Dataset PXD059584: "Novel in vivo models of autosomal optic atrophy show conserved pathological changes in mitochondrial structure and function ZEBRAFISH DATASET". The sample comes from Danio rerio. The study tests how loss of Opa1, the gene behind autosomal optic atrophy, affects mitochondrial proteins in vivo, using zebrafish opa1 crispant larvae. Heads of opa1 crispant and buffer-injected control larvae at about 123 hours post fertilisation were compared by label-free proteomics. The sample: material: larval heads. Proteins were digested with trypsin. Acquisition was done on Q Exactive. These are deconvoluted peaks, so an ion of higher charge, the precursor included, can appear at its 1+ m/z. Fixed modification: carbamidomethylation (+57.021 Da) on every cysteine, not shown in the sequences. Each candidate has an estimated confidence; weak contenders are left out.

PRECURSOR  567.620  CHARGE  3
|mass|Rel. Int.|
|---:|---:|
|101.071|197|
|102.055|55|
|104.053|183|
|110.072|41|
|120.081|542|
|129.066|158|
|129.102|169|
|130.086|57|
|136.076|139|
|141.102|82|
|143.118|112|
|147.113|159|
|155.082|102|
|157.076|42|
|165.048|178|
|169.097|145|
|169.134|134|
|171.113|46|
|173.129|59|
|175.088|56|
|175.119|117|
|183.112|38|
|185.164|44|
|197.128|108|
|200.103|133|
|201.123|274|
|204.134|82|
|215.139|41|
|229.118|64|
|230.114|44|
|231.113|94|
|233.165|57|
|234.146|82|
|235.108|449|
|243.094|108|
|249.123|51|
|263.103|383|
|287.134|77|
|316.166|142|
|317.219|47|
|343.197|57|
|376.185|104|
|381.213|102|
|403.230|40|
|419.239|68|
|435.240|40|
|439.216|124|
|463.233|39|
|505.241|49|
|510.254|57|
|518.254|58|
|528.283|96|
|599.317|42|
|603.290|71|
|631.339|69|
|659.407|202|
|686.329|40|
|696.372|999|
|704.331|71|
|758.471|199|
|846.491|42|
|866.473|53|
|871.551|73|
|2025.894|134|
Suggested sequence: GAAFSAQAMAVPAFFSK 0.99
Intensity explained: 43% | Bonds covered: 11 of 16 | Source protein: Green-sensitive opsin-1 (opn1mw1, Q9W6A5) | Position in protein: 280-296 | Organism: Danio rerio
Peak assignments:
101.071	a2
104.053	imm. M
120.081	imm. F
129.066	b2
129.102	y1-H2O
130.086	y1-NH3
147.113	y1
200.103	b3
234.146	y2
287.134	internal SAQ
316.166	internal PAF
381.213	y3
463.233	internal PAFF
505.241	b6
528.283	y4
599.317	y5
686.329	b8-H2O
696.372	y6
704.331	b8
866.473	y8